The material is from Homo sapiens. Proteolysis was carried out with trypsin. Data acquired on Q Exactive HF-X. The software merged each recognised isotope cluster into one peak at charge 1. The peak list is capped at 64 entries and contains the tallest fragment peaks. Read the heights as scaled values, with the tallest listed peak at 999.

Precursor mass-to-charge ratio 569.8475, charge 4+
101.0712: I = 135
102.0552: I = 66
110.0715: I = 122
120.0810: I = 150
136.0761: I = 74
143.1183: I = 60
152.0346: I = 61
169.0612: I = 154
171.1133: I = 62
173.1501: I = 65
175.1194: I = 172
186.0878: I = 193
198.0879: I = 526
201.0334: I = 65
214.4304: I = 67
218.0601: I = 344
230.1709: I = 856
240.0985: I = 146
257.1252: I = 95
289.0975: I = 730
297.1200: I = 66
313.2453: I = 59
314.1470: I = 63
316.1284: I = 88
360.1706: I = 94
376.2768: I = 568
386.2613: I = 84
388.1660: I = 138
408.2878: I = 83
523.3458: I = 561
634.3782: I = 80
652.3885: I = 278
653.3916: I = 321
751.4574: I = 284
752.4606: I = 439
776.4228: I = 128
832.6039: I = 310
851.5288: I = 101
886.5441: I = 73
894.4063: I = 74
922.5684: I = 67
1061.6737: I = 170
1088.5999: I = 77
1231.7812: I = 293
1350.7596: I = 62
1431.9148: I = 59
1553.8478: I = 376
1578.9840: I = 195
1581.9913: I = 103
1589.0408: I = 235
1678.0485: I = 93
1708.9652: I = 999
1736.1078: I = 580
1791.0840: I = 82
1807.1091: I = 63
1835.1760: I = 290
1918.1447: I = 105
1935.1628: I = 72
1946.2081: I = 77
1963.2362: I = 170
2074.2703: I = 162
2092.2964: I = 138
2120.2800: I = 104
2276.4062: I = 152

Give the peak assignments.
cleaved tag (230.1709) | y9+ (1736.1078) | y1+ (376.2768) | y3+ (832.6039) | y7+ (1231.7812) | y10+ (1835.1760) | y8+ (1589.0408) | b2+ (186.0878) | y11+ (1963.2362) | y5+ (1061.6737) | y12-NH3+ (2074.2703) | b2-NH3+ (169.0612) | F immonium (120.0810) | Q immonium (101.0712) | y3-NH3++ (408.2878) | b13+++ (634.3782) | y11-NH3+ (1946.2081) | b3-NH3+ (297.1200) | b3+ (314.1470)

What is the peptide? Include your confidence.
GQQQVFK(tmt)GLNDK(tmt)VK(tmt) (prob. 0.99)

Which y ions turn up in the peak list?
y1, y3, y5, y7, y8, y9, y10 and y11.

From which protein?
Trifunctional enzyme subunit alpha, mitochondrial (HADHA, P40939), residues 400 to 413.

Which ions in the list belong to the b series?
b2, b3 and b13.

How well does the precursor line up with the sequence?
A theoretical m/z of 569.8478 puts the error at -0.5 ppm.